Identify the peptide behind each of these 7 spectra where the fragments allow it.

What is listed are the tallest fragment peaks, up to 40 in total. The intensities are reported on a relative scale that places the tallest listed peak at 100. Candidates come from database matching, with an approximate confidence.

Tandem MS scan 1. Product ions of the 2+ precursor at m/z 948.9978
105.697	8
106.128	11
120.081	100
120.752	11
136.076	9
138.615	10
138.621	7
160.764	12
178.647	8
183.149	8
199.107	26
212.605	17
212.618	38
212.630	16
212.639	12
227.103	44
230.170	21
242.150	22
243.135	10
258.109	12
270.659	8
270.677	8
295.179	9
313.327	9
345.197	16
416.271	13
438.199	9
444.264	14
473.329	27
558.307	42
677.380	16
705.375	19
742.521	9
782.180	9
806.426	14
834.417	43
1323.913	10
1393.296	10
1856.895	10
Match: none found

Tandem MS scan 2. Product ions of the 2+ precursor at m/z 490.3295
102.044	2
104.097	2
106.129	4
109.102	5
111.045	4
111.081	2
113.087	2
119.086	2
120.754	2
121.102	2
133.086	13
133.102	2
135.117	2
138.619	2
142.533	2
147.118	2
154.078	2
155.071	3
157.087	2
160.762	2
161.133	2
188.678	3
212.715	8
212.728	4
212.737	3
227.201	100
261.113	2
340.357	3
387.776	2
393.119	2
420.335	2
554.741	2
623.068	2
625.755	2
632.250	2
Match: no confident match

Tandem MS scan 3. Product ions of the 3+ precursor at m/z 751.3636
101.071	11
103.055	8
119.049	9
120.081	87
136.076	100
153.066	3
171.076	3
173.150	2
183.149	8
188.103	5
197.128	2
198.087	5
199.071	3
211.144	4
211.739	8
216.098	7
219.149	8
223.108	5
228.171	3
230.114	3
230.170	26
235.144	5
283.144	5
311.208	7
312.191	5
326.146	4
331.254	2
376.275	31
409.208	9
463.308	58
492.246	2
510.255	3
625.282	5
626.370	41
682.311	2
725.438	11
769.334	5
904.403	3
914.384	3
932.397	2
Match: no peptide assigned

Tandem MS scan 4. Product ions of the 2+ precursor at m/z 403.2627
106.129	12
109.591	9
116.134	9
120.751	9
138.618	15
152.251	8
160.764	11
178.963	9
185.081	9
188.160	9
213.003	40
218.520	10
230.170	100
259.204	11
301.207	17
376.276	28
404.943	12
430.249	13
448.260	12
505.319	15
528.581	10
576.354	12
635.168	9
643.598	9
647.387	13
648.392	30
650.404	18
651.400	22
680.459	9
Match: unknown

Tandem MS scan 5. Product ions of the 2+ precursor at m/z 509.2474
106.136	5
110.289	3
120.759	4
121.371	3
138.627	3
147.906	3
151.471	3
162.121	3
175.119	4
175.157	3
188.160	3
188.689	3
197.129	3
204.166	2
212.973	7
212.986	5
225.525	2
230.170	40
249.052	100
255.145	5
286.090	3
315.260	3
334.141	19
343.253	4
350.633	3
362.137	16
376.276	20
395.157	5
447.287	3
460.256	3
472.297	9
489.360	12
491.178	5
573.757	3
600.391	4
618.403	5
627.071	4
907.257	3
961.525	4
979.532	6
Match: unknown

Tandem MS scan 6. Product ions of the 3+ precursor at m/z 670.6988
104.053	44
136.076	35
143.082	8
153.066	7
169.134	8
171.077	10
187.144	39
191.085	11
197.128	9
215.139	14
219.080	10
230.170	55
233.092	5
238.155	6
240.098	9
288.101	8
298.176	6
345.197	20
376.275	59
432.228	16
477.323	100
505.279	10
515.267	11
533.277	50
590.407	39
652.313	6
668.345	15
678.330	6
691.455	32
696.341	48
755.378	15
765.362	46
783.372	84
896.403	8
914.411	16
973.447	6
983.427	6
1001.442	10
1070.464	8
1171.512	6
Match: not identified

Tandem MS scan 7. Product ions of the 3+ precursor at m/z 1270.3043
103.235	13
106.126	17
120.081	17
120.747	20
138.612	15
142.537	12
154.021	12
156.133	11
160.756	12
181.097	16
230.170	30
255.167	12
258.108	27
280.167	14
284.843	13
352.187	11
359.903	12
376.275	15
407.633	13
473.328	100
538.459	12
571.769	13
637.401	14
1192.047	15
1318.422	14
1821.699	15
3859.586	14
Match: no peptide assigned

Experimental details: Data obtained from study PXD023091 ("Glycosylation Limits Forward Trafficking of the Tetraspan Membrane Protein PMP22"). Biological source: Homo sapiens. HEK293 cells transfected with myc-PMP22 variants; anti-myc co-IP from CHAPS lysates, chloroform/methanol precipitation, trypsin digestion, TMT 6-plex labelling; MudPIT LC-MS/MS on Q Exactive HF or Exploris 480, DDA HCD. Recorded for this sample: strain: HEK293; material: cell lysate; treatment: anti-myc co-immunoprecipitation (PMP22 bait); extract: anti-myc immunoprecipitate; method: TMT 6-plex, MudPIT LC-MS/MS. The digestion used trypsin. For these spectra the fragmentation method was HCD.